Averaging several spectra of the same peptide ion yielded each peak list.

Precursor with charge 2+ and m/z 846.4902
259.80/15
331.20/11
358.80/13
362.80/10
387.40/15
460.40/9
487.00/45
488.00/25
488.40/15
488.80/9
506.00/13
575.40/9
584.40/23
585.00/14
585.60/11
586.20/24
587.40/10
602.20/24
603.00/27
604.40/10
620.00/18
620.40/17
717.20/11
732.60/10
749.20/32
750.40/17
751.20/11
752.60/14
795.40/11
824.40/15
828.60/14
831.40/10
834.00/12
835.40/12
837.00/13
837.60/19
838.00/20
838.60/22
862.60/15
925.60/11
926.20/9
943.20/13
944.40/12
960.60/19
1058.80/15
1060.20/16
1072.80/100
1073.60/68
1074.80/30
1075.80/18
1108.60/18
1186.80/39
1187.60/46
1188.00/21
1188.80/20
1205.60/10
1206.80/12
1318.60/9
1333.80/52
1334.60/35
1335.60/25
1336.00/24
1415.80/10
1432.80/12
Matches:
#1 TSAVFNPIIYVLLNK: almost certain, 99%
Modifications: none | Elemental formula: C81H130N18O21 | Theoretical neutral mass: 1690.9658 Da | Intensity explained: 45% | Bonds covered: 11 of 14 | Source protein: Green-sensitive opsin-1 (opn1mw1, Q9W6A5)
Ions assigned: 259.80 -> b3, 358.80 -> b4, 487.00 -> y4, 488.40 -> y8²⁺, 506.00 -> b5, 586.20 -> y5, 602.20 -> b6-H2O, 603.00 -> b6-NH3, 620.00 -> b6, 717.20 -> b7, 749.20 -> y6, 752.60 -> y13²⁺, 837.60 -> parent-H2O²⁺, 862.60 -> y7, 943.20 -> b9, 1072.80 -> y9, 1186.80 -> y10, 1187.60 -> b11-H2O, 1205.60 -> b11, 1318.60 -> b12, 1333.80 -> y11, 1432.80 -> y12

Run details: Species sampled: Danio rerio. Ions fragmented via CID. Fragment masses are of low resolution, good to about 0.5 m/z.